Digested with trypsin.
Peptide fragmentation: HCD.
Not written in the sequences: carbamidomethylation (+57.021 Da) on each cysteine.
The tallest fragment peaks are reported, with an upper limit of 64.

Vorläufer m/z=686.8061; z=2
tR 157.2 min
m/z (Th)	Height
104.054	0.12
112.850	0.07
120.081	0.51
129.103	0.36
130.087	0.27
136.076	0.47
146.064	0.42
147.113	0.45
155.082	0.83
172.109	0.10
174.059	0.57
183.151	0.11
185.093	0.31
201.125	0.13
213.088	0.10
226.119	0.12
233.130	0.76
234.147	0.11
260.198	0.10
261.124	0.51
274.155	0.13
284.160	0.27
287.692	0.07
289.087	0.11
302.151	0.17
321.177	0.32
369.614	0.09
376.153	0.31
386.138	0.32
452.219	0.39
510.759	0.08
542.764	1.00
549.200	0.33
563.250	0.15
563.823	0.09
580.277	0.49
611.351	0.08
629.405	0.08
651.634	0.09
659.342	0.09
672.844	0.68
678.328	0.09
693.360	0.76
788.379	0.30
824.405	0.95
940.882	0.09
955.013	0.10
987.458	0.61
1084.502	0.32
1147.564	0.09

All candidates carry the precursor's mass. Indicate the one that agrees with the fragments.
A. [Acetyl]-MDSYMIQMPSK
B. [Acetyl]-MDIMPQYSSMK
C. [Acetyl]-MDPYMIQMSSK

Best fit: C

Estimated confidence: firm
Interpreted peaks: y1 147.113, y2 234.147, y3 321.177, y4 452.219, y5 580.277, y6 693.360, y7 824.405, y8 987.458, y9(2+) 542.764, b1 174.059, b2 289.087, b3 386.138, b4 549.200, y1-18 129.103, y1-17 130.087, y5-17 563.250, a1 146.064, internal DP-28 185.093, internal DP 213.088, internal PY-28 233.130, internal PY 261.124, internal DPY 376.153, immonium M 104.054, immonium Y 136.076